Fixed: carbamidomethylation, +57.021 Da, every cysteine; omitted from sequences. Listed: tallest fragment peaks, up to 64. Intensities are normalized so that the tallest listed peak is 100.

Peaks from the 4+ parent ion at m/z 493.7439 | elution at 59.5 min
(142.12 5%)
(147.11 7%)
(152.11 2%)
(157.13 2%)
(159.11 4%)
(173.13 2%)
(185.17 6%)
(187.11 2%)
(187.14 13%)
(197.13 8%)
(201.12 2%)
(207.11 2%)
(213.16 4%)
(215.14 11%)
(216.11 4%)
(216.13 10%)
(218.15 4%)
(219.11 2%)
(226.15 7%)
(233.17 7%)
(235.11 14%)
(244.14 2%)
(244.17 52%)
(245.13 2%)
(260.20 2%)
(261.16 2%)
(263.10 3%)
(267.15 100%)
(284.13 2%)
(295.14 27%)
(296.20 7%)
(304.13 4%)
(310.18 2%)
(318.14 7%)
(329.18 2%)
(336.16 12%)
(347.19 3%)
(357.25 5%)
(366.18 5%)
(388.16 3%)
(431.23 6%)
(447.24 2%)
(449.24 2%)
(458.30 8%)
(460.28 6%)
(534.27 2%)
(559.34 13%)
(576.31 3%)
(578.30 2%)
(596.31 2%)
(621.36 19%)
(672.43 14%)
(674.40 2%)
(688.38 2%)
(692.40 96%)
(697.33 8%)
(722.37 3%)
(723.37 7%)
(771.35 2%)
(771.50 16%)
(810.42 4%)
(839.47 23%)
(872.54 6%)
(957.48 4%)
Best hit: TKPADEEMLFIYSHYK (probable, 90%)
Elemental formula: C91H134N20O27S
Calculated mass: 1970.9448 Da
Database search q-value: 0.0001
Neutral mass: 1970.946 Da
Order not fixed by the main ion series: T1-E7, M8-L9
Interpreted peaks: y1+ at 147.11, y2+ at 310.18, y3+ at 447.24, y4+ at 534.27, y5+ at 697.33, b7+ at 771.35, y6+ at 810.42, y7+ at 957.48

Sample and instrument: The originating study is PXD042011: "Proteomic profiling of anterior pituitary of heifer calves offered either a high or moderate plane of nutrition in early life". Sample species: Bos taurus. Recorded for this sample: material: anterior pituitary; time: 21 weeks of age. Enzymatic digestion was performed using trypsin. Spectra from Q Exactive HF, fragmentation method HCD.